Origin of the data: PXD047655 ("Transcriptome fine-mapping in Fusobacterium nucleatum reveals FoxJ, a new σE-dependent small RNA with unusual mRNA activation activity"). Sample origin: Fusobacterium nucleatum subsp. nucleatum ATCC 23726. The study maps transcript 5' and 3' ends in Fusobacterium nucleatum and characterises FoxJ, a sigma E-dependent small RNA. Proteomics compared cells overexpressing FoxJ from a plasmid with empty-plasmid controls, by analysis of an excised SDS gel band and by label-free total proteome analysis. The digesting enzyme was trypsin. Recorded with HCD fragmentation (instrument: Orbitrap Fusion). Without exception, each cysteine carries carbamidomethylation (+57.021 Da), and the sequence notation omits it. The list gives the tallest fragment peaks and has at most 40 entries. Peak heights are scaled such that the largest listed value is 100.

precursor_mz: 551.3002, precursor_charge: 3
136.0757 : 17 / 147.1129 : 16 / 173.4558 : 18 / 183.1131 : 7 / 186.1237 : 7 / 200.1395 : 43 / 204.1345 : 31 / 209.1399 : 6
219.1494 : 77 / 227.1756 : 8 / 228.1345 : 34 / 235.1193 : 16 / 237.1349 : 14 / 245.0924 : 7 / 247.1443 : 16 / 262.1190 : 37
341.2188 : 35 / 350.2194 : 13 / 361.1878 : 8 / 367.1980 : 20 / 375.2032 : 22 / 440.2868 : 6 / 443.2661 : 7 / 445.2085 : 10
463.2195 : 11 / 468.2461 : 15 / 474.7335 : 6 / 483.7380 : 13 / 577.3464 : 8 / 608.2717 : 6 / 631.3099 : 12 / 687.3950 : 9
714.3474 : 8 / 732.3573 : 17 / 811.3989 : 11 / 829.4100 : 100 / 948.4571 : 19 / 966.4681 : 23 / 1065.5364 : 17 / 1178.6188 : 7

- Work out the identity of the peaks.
  * 147.1129 = y1
* 204.1345 = y2
* 367.1980 = y3
* 468.2461 = y4
* 631.3099 = y5
* 732.3573 = y6
* 829.4100 = y7
* 966.4681 = y8
* 483.7380 = y8(2+)
* 1065.5364 = y9
* 1178.6188 = y10
* 247.1443 = b2
* 361.1878 = b3
* 186.1237 = y2-H2O
* 714.3474 = y6-H2O
* 811.3989 = y7-H2O
* 948.4571 = y8-H2O
* 474.7335 = y8-H2O(2+)
* 219.1494 = a2
* 200.1395 = int(NL-CO)
* 209.1399 = int(VH-CO)
* 227.1756 = int(LL)
* 228.1345 = int(NL)
* 235.1193 = int(HP)
* 237.1349 = int(VH)
* 262.1190 = int(FN)
* 341.2188 = int(NLL)
* 350.2194 = int(LVH)
* 375.2032 = int(FNL)
* 440.2868 = int(NLLV)
* 463.2195 = int(PTYT)
* 136.0757 = imm. Y

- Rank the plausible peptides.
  {"VFNLLVHPTYTYGK": "secure"}

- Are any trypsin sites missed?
  Zero missed sites.